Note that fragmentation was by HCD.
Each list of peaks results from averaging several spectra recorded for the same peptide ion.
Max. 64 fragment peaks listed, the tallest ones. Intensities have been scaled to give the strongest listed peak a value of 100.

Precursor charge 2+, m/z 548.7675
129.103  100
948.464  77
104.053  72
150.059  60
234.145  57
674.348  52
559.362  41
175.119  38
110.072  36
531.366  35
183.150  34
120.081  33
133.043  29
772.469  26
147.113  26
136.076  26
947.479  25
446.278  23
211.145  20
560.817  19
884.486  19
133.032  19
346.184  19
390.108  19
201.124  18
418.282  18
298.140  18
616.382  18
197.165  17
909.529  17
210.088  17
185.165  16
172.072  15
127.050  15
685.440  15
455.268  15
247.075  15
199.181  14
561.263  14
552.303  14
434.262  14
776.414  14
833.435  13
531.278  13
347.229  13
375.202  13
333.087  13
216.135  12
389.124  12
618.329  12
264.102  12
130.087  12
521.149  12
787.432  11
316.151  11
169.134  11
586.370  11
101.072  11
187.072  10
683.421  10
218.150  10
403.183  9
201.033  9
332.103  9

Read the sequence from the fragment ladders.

Precursor at m/z 548.7675 and 2+, hence neutral mass 1095.520 Da.

b series | from N-terminus | start H+ (1.007):
b ion 446.278: +445.271 = a gap (residues unknown)
b ion 559.362: +113.084 = L/I
b ion 616.382: +57.020 = G
b ion 776.414: +160.032 = a gap that may be C + G (this step gives no order)
b ion 833.435: +57.021 = G
b ion 947.479: +114.044 = N
Last b ion to whole peptide (MH+, less water): 131.04 = M

What the steps support is <445.271>LG<160.032>GNM; they leave the rest open. Leu and Ile weigh the same, so both are written L.

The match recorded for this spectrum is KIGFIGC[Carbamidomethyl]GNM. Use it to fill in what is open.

KIGF weighs 445.269, for the gap of 445.271.
C[Carbamidomethyl] weighs 160.031, for the gap of 160.032.
Whole peptide: calculated 1095.521 Da, measured 1095.520.

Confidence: 99%
Ion assignments:
mz,ion
150.06,y1 +M
264.10,y2 +N
446.28,b4
559.36,b5 +I
616.38,b6 +G
776.41,b7 +C[Carbamidomethyl]
833.44,b8 +G
947.48,b9 +N
247.08,y2-NH3
521.15,y5-NH3
418.28,a4
531.37,a5
332.10,internal C[Carbamidomethyl]GN
375.20,internal GFIG
389.12,internal GC[Carbamidomethyl]GN
104.05,imm M
120.08,imm F
133.04,imm C(cam)